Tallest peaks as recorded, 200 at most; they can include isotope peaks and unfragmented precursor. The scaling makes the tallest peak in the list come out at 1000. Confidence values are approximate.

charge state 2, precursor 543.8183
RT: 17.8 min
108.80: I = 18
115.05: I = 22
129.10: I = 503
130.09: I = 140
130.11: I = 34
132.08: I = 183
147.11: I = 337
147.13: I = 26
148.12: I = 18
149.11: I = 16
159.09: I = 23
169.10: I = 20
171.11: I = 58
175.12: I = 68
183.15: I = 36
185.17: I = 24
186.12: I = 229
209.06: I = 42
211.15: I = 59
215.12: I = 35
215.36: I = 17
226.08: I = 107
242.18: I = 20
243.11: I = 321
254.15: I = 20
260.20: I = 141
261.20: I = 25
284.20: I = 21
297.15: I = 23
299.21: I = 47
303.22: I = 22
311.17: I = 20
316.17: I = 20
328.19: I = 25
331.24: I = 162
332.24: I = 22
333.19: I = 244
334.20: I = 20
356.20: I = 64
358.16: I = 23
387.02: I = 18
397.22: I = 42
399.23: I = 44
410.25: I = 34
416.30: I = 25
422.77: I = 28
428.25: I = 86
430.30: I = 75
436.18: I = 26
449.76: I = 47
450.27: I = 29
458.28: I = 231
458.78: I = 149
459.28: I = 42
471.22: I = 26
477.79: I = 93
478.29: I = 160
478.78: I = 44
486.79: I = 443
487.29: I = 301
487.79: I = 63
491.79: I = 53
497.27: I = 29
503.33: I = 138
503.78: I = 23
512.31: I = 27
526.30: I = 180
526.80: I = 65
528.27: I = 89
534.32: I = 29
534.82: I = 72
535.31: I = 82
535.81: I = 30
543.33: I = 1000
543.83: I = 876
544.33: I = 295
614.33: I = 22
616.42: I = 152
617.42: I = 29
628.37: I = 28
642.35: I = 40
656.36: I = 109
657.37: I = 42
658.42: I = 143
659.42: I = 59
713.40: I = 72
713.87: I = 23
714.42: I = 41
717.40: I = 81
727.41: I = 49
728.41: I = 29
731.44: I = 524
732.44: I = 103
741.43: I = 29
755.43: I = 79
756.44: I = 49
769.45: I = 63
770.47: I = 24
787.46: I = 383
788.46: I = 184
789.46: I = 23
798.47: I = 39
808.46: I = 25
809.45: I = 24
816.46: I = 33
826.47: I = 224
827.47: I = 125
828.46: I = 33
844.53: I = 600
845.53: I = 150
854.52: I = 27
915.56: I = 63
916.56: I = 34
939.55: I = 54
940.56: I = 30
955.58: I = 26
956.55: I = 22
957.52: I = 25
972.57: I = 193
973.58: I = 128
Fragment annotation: y1 +R (175.12); y2 +K (303.22); y3 +L (416.30); y4 +S (503.33); y5 +L (616.42); y6 +D (731.44); y7 +I (844.53); y7^2 (422.77); y8 +Q (972.57); y8^2 (486.79); b2 +NQ (243.11); b3 +I (356.20); b4 +D (471.22); y8-NH3 (955.58); y8-H2O^2 (477.79); y8-NH3^2 (478.29); b2-NH3 (226.08); a2 (215.12); parent-H2O^2 (534.82); parent-NH3^2 (535.31); y8^2+i (487.29); y8^2+2i (487.79); parent-NH3^2+i (535.81); y6+i (732.44); y7+i (845.53); y8+i (973.58)
Shortlist:
1. NQIDLSLKR | secure, 99%
Calculated mass: 1085.6193 Da
Precursor error: +2.5 ppm
Intensity explained: 32%
Backbone bonds with an ion: 8 of 8
Protein match: Translation initiation factor 2 subunit alpha (aIF2 alpha, Q6LWK2)
Residues: 73-81
Precursor neutral mass: 1085.622 Da
Probable co-eluting peptide: LGKEDIVAIK, 2+, precursor 543.33. Ions: y1 (147.11); b2 (171.11); y2 (260.20); b3 (299.21); y3 (331.24); b4 (428.25); y4 (430.30); b6 (656.36); y6 (658.42); b7 (755.43); y7 (787.46); b8 (826.47); y8 (915.56); b9 (939.55)

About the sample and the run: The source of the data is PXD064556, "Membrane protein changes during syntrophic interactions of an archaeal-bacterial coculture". Species listed for the study: Nitratidesulfovibrio vulgaris str. Hildenborough and Methanococcus maripaludis S2. Protein cleavage by trypsin. These are HCD spectra acquired on Orbitrap Exploris 480.